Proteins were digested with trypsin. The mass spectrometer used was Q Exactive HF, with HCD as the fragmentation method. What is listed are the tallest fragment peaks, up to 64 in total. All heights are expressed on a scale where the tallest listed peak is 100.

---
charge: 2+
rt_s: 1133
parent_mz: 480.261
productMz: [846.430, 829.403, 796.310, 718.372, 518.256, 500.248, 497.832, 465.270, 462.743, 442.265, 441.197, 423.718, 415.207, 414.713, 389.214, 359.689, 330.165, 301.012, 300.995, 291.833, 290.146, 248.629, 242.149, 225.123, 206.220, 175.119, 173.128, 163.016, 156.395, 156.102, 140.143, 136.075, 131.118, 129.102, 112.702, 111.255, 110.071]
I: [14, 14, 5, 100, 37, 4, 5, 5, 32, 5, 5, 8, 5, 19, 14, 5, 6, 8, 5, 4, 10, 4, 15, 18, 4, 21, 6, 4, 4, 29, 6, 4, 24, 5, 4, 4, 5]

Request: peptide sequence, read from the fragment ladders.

Taking the precursor at m/z 480.261 with its charge of 2+, we get a neutral mass of 958.507 Da.

Reading the y ions from the C-terminus, with water plus a proton (19.018) as the start:
y1 175.119: +156.101 = R
y2 290.146: +115.027 = D
y3 389.214: +99.068 = V
y4 518.256: +129.042 = E
y 718.372: +200.116 = perhaps L/I + S, or T + V (order unknown)
y 846.430: +128.058 = Q
Delta mass, final y ion to intact peptide (MH+): 113.08 = L/I

The b series goes from the N-terminus, and its starting value is a proton (1.007):
b2 242.149: +241.142 = perhaps L/I + Q (order unknown)
b 442.265: +200.116 = perhaps L/I + S, or T + V (order unknown)

These steps get as far as LQ<200.116>EVDR, leaving the gaps open. Mass does not tell L from I, so L stands for either.

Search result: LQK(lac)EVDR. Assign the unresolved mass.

200.116 Da is K(lac), whose residues add up to 200.116.
Whole peptide: calculated 958.508 Da, measured 958.507.

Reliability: very likely
Explained peaks:
- 175.119: y1
- 290.146: y2
- 389.214: y3
- 518.256: y4
- 718.372: y5
- 359.689: y5++
- 846.430: y6
- 423.718: y6++
- 242.149: b2
- 442.265: b3
- 500.248: y4-H2O
- 829.403: y6-NH3
- 414.713: y6-H2O++
- 415.207: y6-NH3++
- 225.123: b2-NH3
- 330.165: internal K(lac)E